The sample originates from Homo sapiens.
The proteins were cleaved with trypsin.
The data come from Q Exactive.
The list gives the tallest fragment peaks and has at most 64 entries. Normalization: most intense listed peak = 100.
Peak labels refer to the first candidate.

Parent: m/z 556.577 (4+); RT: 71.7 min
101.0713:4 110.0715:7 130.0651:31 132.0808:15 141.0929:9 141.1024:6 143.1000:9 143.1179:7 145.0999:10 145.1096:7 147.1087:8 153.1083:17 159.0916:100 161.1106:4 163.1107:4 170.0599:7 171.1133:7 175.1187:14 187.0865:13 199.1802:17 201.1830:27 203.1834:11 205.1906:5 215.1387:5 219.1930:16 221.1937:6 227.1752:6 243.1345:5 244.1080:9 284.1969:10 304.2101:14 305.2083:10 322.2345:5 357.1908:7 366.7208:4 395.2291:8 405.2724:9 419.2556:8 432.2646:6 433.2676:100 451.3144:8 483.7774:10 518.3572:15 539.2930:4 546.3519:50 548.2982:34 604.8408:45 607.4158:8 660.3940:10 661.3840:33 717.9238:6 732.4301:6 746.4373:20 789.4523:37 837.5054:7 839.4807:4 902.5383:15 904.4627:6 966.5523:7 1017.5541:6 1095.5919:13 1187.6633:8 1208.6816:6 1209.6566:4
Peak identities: 175.12 y1 +R, 607.42 y2 +K[iTRAQ8plex], 304.21 y2++, 837.51 y4 +TE, 419.26 y4++, 966.55 y5 +E, 483.78 y5++, 1095.59 y6 +E, 548.30 y6++, 1208.68 y7 +I, 604.84 y7++, 661.38 y8++ +L, 717.92 y9++ +L, 746.44 y10++ +G, 839.48 y11++ +W, 433.27 b1 +[iTRAQ8plex]-Q, 546.35 b2 +L, 732.43 b3 +W, 789.45 b4 +G, 902.54 b5 +L, 539.29 y6-H2O++, 405.27 a1, 518.36 a2, 143.12 int(GL-CO), 171.11 int(GL), 199.18 int(LL-CO), 215.14 int(IE-CO), 227.18 int(LL), 243.13 int(IE), 244.11 int(WG), 284.20 int(GLL), 357.19 int(LWG), 101.07 immonium Q, 159.09 immonium W
Hits:
- [iTRAQ8plex]-QLWGLLIEETEK[iTRAQ8plex]R (confidence 99%)
Mods: an iTRAQ 8-plex tag on the N-terminus and an iTRAQ 8-plex tag on K12 | Calculated mass: 2222.2884 Da | Bond coverage: 11 of 12 | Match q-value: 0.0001 | Protein match: Spectrin beta chain, non-erythrocytic 1 (SPTBN1, Q01082) | Precursor neutral mass: 2222.279 Da